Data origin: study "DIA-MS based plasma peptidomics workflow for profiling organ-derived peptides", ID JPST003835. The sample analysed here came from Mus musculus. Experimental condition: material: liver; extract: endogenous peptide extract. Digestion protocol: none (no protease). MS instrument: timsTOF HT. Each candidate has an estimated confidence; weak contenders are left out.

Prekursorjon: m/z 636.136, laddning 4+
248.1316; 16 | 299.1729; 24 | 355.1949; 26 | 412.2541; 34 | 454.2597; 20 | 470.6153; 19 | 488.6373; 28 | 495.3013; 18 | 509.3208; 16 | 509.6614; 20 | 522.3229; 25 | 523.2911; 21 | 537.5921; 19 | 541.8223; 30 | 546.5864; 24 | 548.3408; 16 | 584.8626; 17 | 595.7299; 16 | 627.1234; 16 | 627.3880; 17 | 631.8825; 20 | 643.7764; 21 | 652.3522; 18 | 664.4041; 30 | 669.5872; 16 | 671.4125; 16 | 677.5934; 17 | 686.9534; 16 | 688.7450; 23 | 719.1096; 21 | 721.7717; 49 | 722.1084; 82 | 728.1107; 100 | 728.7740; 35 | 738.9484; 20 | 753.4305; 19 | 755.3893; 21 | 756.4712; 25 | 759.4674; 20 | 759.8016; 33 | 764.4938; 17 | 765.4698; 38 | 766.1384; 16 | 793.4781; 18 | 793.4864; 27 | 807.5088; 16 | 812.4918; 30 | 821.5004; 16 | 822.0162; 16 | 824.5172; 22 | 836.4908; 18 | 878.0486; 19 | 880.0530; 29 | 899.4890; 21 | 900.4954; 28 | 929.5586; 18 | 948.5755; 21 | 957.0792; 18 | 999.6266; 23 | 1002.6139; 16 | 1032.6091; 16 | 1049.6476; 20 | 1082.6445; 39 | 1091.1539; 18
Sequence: QGLLQPEKPIVLKVVPRDAVITGA (weak, 45%) or QGILQPEKPIVLKVVPRDAVITGA (weak, 45%)
Observed mass: 2540.515 Da
What each peak is, taking the likeliest candidate: 299.1729 = b3, 355.1949 = internal-PEK, 412.2541 = b4, 523.2911 = b5-NH3, 548.3408 = b15+++, 631.8825 = p-NH3++++, 664.4041 = internal-PEKPIV, 765.4698 = b21+++, 822.0162 = b15++, 824.5172 = y16++, 880.0530 = y17-NH3++, 899.4890 = y9, 948.5755 = b17++, 1032.6091 = b19-H2O++, 1082.6445 = b20-NH3++, 1091.1539 = b20++